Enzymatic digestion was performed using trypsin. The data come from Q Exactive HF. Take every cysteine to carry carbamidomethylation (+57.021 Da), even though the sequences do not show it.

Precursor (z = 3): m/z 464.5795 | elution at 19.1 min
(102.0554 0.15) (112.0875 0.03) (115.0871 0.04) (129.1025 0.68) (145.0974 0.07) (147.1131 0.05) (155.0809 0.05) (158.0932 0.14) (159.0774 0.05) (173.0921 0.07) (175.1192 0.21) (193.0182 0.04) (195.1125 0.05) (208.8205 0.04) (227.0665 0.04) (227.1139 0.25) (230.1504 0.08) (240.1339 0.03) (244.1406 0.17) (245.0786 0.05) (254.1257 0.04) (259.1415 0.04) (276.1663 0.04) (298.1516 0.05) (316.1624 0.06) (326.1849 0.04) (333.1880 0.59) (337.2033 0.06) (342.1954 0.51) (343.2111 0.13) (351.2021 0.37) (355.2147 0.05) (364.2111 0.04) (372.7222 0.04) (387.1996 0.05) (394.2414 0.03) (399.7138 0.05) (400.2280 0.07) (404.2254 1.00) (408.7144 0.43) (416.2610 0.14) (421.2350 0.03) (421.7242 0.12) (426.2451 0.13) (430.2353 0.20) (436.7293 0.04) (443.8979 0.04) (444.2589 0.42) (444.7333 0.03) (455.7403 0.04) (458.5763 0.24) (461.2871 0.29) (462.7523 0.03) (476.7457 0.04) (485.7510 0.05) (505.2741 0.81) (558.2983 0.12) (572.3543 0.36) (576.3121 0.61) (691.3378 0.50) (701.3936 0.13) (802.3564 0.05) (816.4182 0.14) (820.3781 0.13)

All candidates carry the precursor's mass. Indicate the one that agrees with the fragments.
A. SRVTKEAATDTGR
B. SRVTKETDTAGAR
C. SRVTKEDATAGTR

Option C, SRVTKEDATAGTR.

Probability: 0.99
Fragment matches: 175.12 [y(1) +R] | 276.17 [y(2) +T] | 333.19 [y(3) +G] | 404.23 [y(4) +A] | 505.27 [y(5) +T] | 576.31 [y(6) +A] | 691.34 [y(7) +D] | 820.38 [y(8) +E] | 244.14 [b(2) +SR] | 343.21 [b(3) +V] | 444.26 [b(4) +T] | 572.35 [b(5) +K] | 701.39 [b(6) +E] | 351.20 [b(6)^2] | 816.42 [b(7) +D] | 408.71 [b(7)^2] | 158.09 [y(1)-17] | 259.14 [y(2)-17] | 316.16 [y(3)-17] | 387.20 [y(4)-17] | 558.30 [y(6)-18] | 227.11 [b(2)-17] | 326.18 [b(3)-17] | 426.25 [b(4)-18] | 342.20 [b(6)-18^2] | 399.71 [b(7)-18^2] | 485.75 [b(9)-18^2] | 416.26 [a(4)] | 458.58 [p-18^3] | 145.10 [int AT-28] | 155.08 [int AT-18] | 159.08 [int GT] | 173.09 [int AT] | 227.07 [int ED-18] | 230.15 [int TK] | 245.08 [int ED] | 102.06 [imm. E] | 112.09 [imm. R-17]